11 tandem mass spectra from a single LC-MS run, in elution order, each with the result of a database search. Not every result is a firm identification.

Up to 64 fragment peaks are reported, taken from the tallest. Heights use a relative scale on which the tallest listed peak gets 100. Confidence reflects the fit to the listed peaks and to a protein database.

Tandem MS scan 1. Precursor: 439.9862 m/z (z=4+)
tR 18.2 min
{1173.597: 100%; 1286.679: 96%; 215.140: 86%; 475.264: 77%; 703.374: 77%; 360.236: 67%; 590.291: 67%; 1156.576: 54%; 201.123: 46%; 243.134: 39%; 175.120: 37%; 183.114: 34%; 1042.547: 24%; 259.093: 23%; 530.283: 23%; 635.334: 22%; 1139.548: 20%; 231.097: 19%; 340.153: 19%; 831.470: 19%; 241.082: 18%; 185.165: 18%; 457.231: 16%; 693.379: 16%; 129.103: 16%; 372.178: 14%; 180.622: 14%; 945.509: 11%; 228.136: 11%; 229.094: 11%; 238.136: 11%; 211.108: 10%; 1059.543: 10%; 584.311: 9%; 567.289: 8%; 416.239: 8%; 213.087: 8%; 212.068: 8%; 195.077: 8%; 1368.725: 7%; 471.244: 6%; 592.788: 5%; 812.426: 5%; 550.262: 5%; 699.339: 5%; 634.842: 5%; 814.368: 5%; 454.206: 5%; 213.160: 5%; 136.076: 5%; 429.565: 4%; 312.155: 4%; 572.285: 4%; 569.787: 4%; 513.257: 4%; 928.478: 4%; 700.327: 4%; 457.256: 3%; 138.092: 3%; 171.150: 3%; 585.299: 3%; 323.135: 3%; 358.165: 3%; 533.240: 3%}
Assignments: none made
ID: no peptide assigned

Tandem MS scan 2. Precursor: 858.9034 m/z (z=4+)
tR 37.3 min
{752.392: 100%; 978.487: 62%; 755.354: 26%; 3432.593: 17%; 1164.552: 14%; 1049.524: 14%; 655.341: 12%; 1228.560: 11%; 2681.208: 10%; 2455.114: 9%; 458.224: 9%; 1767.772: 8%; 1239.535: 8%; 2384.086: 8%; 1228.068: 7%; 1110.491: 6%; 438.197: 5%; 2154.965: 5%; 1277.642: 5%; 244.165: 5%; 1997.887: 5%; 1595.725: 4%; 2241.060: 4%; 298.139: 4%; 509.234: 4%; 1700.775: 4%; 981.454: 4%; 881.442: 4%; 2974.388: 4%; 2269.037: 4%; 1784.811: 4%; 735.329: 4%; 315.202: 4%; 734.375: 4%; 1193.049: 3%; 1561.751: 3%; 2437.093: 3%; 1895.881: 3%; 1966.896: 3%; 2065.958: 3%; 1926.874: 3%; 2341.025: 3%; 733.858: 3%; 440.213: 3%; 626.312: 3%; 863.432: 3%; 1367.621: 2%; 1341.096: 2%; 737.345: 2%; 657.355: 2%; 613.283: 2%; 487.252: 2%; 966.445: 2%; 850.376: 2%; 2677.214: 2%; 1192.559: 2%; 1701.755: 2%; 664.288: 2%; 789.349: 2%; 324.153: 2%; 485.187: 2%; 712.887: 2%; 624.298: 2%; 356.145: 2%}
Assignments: none made
ID: unknown

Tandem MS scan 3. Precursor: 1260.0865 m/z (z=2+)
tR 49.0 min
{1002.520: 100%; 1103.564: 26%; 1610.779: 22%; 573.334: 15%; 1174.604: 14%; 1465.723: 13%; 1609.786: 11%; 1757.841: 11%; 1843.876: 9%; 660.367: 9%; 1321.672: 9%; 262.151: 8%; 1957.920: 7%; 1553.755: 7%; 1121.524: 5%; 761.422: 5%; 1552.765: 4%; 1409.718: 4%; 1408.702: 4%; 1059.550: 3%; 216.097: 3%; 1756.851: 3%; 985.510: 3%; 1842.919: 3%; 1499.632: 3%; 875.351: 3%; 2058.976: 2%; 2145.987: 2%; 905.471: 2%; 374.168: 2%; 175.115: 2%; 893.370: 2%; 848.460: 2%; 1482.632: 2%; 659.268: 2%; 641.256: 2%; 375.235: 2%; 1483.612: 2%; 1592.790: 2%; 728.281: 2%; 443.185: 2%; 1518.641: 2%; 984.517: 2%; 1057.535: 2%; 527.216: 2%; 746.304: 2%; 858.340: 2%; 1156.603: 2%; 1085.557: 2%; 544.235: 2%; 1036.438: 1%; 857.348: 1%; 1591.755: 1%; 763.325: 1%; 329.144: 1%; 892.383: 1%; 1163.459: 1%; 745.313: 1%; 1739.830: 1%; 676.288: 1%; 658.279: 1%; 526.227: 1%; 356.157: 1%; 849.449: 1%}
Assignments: none made
ID: no peptide assigned

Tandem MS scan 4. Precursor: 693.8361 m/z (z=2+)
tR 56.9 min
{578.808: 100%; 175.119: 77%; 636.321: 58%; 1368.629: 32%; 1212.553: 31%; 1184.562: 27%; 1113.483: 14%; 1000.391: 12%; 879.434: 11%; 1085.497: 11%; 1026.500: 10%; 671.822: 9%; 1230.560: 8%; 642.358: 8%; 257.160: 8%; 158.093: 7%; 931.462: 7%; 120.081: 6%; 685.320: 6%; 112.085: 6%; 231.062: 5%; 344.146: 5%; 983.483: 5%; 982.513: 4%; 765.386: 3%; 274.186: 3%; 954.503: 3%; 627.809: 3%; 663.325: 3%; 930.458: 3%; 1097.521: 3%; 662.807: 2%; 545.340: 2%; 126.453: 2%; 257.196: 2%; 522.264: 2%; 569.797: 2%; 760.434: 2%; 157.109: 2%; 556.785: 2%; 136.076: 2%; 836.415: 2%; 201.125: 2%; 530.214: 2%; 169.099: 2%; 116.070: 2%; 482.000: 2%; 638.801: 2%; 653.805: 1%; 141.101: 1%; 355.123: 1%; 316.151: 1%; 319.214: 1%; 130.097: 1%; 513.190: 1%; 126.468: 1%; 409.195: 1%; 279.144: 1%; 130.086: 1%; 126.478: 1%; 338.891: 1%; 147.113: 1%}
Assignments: none made
ID: no reliable match

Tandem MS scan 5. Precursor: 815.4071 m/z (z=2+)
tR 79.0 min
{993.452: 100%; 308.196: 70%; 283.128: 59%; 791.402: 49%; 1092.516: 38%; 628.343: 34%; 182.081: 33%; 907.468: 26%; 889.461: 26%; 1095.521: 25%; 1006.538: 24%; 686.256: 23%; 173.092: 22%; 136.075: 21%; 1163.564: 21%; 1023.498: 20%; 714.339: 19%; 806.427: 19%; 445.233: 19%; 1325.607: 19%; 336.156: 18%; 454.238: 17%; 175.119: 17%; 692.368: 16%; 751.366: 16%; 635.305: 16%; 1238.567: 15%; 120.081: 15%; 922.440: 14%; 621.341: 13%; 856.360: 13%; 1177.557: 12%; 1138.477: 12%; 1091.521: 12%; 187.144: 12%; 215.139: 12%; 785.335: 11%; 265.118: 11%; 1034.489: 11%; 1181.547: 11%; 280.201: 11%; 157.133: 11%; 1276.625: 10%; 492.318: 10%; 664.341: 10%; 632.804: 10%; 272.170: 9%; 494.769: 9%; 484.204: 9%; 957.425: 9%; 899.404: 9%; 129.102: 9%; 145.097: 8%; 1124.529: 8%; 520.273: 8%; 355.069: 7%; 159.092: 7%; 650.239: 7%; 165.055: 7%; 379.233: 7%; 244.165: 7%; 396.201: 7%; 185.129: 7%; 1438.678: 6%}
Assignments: none made
ID: no reliable match

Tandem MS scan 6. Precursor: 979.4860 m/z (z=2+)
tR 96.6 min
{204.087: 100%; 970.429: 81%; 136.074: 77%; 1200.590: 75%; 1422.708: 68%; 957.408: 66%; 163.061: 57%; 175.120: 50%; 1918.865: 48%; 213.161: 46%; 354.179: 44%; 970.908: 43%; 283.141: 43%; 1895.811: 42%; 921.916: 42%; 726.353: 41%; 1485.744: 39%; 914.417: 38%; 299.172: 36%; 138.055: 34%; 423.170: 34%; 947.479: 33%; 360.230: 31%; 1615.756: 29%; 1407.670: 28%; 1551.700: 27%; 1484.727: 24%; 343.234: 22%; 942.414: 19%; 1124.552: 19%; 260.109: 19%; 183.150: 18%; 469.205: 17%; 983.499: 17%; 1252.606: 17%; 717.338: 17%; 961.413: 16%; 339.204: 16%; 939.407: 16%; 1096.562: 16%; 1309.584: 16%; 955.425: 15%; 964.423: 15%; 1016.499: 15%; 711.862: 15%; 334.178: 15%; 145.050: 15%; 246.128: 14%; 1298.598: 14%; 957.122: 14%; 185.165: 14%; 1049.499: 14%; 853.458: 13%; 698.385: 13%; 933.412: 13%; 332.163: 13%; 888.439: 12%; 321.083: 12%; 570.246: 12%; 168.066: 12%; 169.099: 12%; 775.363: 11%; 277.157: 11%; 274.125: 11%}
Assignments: none made
ID: no confident match

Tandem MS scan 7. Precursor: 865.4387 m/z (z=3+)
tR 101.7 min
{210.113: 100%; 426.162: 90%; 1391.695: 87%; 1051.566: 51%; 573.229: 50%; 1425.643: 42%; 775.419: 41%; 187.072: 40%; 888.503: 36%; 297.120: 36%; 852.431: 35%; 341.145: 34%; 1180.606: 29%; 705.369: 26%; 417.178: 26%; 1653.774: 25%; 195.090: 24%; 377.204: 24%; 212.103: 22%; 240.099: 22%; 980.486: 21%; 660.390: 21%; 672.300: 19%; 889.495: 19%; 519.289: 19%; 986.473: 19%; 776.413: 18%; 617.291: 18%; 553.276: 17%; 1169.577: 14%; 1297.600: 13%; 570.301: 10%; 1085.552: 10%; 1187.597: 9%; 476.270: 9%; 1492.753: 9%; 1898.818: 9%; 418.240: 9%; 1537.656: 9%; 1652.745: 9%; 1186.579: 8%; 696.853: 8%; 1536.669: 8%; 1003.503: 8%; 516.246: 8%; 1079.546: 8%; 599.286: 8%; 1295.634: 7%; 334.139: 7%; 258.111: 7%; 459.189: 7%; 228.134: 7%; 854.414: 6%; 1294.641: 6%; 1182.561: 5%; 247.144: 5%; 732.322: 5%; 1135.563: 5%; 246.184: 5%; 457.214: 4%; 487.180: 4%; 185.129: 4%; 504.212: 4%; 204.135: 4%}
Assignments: none made
ID: unassigned

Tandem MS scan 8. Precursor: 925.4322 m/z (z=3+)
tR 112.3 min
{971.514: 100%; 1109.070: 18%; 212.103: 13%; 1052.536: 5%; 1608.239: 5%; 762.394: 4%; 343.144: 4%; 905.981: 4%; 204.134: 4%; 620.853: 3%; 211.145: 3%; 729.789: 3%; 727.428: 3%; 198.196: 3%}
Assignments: none made
ID: none found

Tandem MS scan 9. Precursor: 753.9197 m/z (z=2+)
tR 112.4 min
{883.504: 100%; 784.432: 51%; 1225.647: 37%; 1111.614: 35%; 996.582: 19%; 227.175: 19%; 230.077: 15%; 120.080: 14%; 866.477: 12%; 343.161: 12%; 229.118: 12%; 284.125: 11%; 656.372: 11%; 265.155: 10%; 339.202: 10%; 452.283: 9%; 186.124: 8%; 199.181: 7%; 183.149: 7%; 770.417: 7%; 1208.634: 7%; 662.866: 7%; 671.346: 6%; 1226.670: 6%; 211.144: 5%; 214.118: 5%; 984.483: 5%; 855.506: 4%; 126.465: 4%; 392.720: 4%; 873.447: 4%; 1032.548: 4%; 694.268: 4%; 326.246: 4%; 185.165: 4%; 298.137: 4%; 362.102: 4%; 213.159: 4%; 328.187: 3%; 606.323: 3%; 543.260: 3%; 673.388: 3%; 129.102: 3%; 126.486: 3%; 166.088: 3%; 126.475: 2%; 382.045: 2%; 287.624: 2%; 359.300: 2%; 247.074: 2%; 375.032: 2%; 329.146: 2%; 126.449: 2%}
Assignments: none made
ID: none found

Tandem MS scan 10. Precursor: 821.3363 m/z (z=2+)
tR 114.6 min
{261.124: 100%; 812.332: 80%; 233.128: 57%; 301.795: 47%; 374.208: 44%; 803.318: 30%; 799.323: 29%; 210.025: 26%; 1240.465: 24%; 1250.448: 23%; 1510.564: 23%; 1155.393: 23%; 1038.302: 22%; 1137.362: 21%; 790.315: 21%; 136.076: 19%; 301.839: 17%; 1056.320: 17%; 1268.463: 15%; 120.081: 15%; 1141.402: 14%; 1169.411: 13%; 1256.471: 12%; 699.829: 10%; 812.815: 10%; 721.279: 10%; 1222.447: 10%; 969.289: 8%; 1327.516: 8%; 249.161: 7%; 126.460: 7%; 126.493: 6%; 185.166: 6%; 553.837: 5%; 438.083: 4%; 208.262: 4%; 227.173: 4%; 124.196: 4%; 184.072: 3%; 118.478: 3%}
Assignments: none made
ID: no reliable match

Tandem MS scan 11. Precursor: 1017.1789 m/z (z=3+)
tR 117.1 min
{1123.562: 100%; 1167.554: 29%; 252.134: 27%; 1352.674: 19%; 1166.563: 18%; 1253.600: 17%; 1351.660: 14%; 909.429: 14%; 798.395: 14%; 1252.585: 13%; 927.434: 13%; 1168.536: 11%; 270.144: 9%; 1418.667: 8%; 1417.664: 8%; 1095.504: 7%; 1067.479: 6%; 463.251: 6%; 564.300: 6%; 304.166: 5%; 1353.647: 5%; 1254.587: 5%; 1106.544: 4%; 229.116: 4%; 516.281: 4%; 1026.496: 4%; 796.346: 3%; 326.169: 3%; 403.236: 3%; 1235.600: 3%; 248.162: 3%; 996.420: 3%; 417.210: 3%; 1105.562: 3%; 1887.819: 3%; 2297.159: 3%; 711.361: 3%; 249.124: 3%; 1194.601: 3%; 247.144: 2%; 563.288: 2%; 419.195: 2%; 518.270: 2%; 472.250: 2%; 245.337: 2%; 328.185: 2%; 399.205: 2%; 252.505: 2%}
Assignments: y19^2 (1105.562), b2 (229.116), b3 (326.169), b8 (1026.496), b9 (1123.562), b11 (1351.660), y12-18 (1352.674), y23-18^2 (1353.647), b9-17 (1106.544), int. VRTD (472.250), int. PAWTRW (798.395)
ID: VEPAWTRWPVEAEQVMVRTDDGKPPR
P(correct): 0.50
Other possibilities: n/a

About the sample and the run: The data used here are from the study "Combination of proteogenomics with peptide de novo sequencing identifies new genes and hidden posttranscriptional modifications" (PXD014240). Sample: Sordaria macrospora. Proteins were subjected to digestion with trypsin.